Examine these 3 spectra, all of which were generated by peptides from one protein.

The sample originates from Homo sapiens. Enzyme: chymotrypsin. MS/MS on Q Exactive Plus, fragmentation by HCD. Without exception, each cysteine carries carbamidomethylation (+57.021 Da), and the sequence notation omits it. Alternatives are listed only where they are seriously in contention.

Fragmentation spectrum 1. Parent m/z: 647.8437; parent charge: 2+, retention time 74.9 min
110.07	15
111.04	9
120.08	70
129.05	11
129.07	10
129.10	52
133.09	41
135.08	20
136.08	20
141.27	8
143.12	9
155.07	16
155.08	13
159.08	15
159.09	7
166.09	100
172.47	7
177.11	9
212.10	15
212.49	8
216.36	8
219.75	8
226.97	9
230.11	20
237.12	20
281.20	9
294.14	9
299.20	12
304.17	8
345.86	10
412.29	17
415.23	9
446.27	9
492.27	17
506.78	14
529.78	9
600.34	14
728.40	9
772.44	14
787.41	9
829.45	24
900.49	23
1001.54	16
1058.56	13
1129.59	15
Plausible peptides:
#1 KAVIGMTAGATGAF 0.99
Peak assignments:
| m/z | ion |
|---|---|
| 120.08 | F immonium |
| 129.07 | internal AG |
| 159.08 | internal TG |
| 166.09 | y1 |
| 212.10 | internal TAG-H2O |
| 230.11 | internal TAG |
| 237.12 | y2 |
| 281.20 | b3-H2O |
| 294.14 | y3 |
| 299.20 | b3 |
| 412.29 | b4 |
| 415.23 | b9++ |
| 492.27 | b11-H2O++ |
| 529.78 | b12++ |
| 600.34 | b6 |
| 772.44 | b8 |
| 829.45 | b9 |
| 900.49 | b10 |
| 1001.54 | b11 |
| 1058.56 | b12 |
| 1129.59 | b13 |

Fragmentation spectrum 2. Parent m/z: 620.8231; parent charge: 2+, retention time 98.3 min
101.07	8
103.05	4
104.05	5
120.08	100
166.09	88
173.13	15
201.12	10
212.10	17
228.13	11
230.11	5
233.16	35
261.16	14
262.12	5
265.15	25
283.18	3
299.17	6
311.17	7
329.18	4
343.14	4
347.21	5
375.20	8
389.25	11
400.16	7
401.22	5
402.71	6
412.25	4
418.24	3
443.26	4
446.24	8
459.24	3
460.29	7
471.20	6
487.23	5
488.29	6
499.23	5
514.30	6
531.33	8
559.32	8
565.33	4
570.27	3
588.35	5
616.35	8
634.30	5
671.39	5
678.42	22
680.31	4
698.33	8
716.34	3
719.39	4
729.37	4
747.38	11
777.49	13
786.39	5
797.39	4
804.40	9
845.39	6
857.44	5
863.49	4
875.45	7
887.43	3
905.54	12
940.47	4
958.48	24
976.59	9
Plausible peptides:
#1 LFGGLAGMGATVF 0.99
Peak assignments:
| m/z | ion |
|---|---|
| 104.05 | M immonium |
| 120.08 | F immonium |
| 166.09 | y1 |
| 173.13 | internal TV-CO |
| 201.12 | internal TV |
| 212.10 | internal GAT-H2O |
| 228.13 | internal GGL |
| 230.11 | internal GAT |
| 233.16 | a2 |
| 261.16 | b2 |
| 262.12 | internal FGG |
| 265.15 | y2 |
| 299.17 | internal GGLA |
| 329.18 | internal GATV |
| 347.21 | a4 |
| 375.20 | b4 |
| 460.29 | a5 |
| 488.29 | b5 |
| 531.33 | a6 |
| 559.32 | b6 |
| 719.39 | a8 |
| 729.37 | b8-H2O |
| 747.38 | b8 |
| 786.39 | b9-H2O |
| 804.40 | b9 |
| 857.44 | b10-H2O |
| 875.45 | b10 |
| 958.48 | b11-H2O |

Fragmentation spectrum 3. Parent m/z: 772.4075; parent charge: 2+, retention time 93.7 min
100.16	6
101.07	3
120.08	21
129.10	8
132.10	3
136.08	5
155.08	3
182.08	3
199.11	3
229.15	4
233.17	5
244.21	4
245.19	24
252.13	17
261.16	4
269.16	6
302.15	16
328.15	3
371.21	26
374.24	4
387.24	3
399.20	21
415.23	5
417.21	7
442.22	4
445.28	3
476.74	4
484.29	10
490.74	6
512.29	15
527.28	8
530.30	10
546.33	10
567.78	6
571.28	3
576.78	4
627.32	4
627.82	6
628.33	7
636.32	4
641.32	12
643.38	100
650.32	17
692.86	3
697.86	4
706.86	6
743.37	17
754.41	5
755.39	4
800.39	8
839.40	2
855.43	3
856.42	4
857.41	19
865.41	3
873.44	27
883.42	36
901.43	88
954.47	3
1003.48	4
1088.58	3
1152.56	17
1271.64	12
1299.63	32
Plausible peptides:
#1 ERLTGADGTPPGFLL 0.99
Peak assignments:
| m/z | ion |
|---|---|
| 120.08 | F immonium |
| 132.10 | y1 |
| 155.08 | internal PG |
| 199.11 | internal TP |
| 233.17 | internal FL-CO |
| 245.19 | y2 |
| 252.13 | internal PPG |
| 261.16 | internal FL |
| 302.15 | internal PGF |
| 374.24 | y3-H2O |
| 399.20 | internal PPGF |
| 415.23 | internal PGFL |
| 442.22 | b9-H2O++ |
| 490.74 | b10-H2O++ |
| 512.29 | internal PPGFL |
| 546.33 | y5 |
| 567.78 | b12-H2O++ |
| 576.78 | b12++ |
| 641.32 | b13-H2O++ |
| 643.38 | y6 |
| 650.32 | b13++ |
| 697.86 | b14-H2O++ |
| 706.86 | b14++ |
| 743.37 | b7 |
| 800.39 | b8 |
| 873.44 | a9 |
| 883.42 | b9-H2O |
| 901.43 | b9 |
| 1152.56 | b12 |
| 1271.64 | a13 |
| 1299.63 | b13 |

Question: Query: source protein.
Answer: Mitochondrial 2-oxoglutarate/malate carrier protein (SLC25A11, Q02978).

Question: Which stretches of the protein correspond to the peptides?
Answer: LFGGLAGMGATVF (26-38), ERLTGADGTPPGFLL (107-121), KAVIGMTAGATGAF (122-135).

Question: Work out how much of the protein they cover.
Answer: Covered residues: 42/314 (13%).